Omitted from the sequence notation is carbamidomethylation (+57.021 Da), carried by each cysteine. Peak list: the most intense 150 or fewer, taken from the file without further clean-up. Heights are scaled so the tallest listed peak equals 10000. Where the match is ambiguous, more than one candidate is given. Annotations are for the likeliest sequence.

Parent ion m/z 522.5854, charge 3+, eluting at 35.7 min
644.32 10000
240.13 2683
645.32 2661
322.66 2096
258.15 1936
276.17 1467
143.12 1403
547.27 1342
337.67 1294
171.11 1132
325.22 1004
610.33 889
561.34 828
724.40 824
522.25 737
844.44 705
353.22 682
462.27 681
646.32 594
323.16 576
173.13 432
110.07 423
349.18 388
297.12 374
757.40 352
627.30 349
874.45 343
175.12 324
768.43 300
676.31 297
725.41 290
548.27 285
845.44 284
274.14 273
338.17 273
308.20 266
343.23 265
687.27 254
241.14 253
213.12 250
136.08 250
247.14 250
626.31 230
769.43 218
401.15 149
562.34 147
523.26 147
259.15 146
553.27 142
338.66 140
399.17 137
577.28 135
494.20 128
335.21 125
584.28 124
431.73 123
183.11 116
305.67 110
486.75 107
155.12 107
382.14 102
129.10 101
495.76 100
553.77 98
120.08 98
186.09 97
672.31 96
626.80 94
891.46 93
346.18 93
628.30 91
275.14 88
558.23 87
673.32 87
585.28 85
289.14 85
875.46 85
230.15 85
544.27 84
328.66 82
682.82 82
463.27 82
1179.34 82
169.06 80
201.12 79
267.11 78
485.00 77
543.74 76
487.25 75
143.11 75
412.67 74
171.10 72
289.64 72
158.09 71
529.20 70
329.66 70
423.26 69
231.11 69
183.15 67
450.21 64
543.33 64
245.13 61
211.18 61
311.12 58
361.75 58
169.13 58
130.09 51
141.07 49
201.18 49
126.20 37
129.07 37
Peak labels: y1 +R at 175.12, y3 +SS at 349.18, y4 +L at 462.27, y5 +V at 561.34, y6 +Y at 724.40, y8^2+ +EH at 495.76, y9^2+ +D at 553.27, b2 +QG at 186.09, y2-17 at 245.13, y5-18 at 543.33, y7-17 at 844.44, y8-18^2+ at 486.75, y9-18^2+ at 544.27, b2-17 at 169.06, b3-17 at 297.12, b5-18 at 558.23, b6-18 at 687.27, b7-18^2+ at 412.67, b8-18^2+ at 494.20, b9-18^2+ at 543.74, a2 at 158.09, imm(H) at 110.07, imm(F) at 120.08, imm(Y) at 136.08, y4 M+1 at 463.27, y8-18^2+ M+1 at 487.25, y5 M+1 at 562.34, y7-17 M+1 at 845.44
Proposed peptide: QGQFDEHYVLSSR 0.90
Modified residues: none
Elemental formula: C68H100N20O23
Precursor mass error: +4.7 ppm
Share of listed intensity explained: 15%
Residues the ladder does not order: Q1-G2, Q3-F4, E6-H7

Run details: This sample is of Homo sapiens origin. Ions fragmented via HCD.